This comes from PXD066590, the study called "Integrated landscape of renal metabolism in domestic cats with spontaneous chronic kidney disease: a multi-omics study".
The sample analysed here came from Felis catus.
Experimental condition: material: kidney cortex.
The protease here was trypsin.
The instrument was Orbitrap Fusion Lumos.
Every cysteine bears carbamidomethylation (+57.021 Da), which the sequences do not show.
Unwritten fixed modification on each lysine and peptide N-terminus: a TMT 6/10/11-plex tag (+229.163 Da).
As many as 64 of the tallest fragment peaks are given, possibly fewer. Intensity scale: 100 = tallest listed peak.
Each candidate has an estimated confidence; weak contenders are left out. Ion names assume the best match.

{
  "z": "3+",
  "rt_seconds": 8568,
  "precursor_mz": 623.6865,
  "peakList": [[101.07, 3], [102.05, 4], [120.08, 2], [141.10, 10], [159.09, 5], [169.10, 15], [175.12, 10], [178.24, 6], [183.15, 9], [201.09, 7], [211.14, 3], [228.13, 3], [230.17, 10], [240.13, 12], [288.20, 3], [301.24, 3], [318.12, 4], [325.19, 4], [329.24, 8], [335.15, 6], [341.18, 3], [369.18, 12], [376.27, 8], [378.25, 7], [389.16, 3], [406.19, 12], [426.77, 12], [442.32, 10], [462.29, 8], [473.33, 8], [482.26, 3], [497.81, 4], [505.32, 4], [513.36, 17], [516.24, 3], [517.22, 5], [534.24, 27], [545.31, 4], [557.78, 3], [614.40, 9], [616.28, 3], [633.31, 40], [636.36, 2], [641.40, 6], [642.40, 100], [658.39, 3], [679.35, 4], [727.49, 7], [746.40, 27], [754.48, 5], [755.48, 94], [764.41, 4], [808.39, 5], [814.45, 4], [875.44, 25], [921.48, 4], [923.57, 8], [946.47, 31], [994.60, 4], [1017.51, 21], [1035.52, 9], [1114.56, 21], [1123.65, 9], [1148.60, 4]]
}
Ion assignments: 101.07 immonium Q; 102.05 immonium E; 141.10 int(PA-CO); 169.10 int(PA); 175.12 y1; 183.15 int(LP-CO); 201.09 int(AE); 211.14 int(LP); 228.13 int(VQ); 230.17 intact tag; 240.13 int(PAA); 301.24 a1; 318.12 y2-NH3; 329.24 b1; 335.15 y2; 369.18 int(PAAE); 389.16 y3-NH3; 406.19 y3; 442.32 b2; 482.26 int(PAAEL); 513.36 b3; 516.24 y4-H2O; 517.22 y4-NH3; 534.24 y4; 557.78 y10++; 614.40 a4; 616.28 y5-NH3; 633.31 y5; 642.40 b4; 727.49 a5; 746.40 y6; 755.48 b5; 875.44 y7; 923.57 b7; 946.47 y8; 994.60 b8; 1017.51 y9; 1114.56 y10; 1123.65 b9
Likeliest peptide: VLAELPAAELVQACR
Chance of being right: 99%
Calculated mass: 1868.0393 Da
Precursor error: -0.8 ppm
Explained intensity: 82%
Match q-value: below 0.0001
Protein match: F-box protein 2 (FBXO2, A0ABI8ALC5)
Residues: 99-113
Protein's organism: Felis catus
Neutral mass: 1868.038 Da
Order taken from the database: none